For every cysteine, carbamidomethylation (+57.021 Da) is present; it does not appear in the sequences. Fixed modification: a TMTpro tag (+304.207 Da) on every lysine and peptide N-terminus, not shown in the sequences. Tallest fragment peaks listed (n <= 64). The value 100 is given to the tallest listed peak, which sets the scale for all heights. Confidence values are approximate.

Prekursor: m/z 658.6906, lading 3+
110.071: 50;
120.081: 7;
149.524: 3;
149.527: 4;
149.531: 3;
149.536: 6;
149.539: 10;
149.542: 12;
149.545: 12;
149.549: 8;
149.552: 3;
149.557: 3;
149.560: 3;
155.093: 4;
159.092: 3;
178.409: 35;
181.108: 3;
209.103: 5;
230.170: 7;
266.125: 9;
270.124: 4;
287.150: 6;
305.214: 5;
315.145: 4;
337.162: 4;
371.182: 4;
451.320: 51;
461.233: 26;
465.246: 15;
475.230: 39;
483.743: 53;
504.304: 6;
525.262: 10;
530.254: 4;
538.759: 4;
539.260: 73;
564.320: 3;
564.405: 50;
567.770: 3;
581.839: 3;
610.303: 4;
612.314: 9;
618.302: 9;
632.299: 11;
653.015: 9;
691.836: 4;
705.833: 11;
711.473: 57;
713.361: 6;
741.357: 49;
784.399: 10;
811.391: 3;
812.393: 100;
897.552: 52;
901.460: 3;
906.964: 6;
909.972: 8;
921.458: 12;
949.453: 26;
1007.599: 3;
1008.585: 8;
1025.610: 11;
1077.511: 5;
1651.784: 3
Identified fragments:
y(1)	451.320
y(2)	564.405
y(3)	711.473
y(4)	897.552
y(5)	1025.610
y(6)(2+)	581.839
b(1)	465.246
b(2)	612.314
b(3)	741.357
b(4)	812.393
b(5)	949.453
b(5)(2+)	475.230
b(6)	1077.511
b(6)(2+)	539.260
b(7)(2+)	632.299
b(8)(2+)	705.833
y(5)-NH3	1008.585
b(6)-H2O(2+)	530.254
a(3)	713.361
a(4)	784.399
a(5)	921.458
precursor-NH3(3+)	653.015
AH-CO internal	181.108
AH internal	209.103
HQ internal	266.125
QW-CO internal	287.150
QW internal	315.145
AHQ internal	337.162
immonium H	110.071
immonium F	120.081
immonium W	159.092
tag ion	305.214
Rank 1: CFEAHQWFLK [0.99]
Chemical formula: C81[13C]14H138N18[15N]4O21S
Monoisotopic mass: 1973.0479 Da
Mass error: +1.1 ppm
From protein: Protein PML (PML, P29590)
Residues: 151-160
Taxon: Homo sapiens
Observed mass: 1973.050 Da

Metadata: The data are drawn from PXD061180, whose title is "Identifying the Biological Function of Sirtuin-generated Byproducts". The specimen is from Homo sapiens. Conditions of this sample: strain: HCT116; material: cell lysate; extract: soluble fraction after 48-58 °C heat gradient; multiplexed treatments: water control, O-acetyl-ADP-ribose, ADP-ribose, nicotinamide, NAD, AMP (1 mM each). Digestion enzyme: trypsin. The instrument in this experiment was Orbitrap Fusion Lumos; ions were fragmented by HCD.